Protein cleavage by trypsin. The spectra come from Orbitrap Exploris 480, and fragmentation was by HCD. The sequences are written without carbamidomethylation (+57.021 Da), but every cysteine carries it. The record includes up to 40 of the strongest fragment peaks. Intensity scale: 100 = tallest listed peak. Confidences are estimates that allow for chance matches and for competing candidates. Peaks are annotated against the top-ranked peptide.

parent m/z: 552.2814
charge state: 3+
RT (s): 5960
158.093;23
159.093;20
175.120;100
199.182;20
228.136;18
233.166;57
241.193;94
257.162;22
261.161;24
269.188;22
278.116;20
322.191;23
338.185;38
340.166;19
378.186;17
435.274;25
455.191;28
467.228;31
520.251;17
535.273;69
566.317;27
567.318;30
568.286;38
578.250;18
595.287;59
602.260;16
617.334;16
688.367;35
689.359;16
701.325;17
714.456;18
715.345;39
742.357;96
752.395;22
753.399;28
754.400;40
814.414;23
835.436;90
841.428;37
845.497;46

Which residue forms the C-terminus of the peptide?
R = arginine.

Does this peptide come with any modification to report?
Negative.

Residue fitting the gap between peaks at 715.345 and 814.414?
That is a gap of 99.069, so it matches valine (V) (residue mass 99.068).

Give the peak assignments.
175.120 -> y1 +R, 338.185 -> y2 +Y, 467.228 -> y3 +E, 595.287 -> y4 +Q, 742.357 -> y5 +F, 841.428 -> y6 +V, 715.345 -> b6, 814.414 -> b7 +V, 158.093 -> y1-NH3, 340.166 -> int PNQ, 455.191 -> int PNQD, 602.260 -> int PNQDF, 701.325 -> int PNQDFV

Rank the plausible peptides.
{"IPNQDFVVFQEYR": "near certain, 99%"}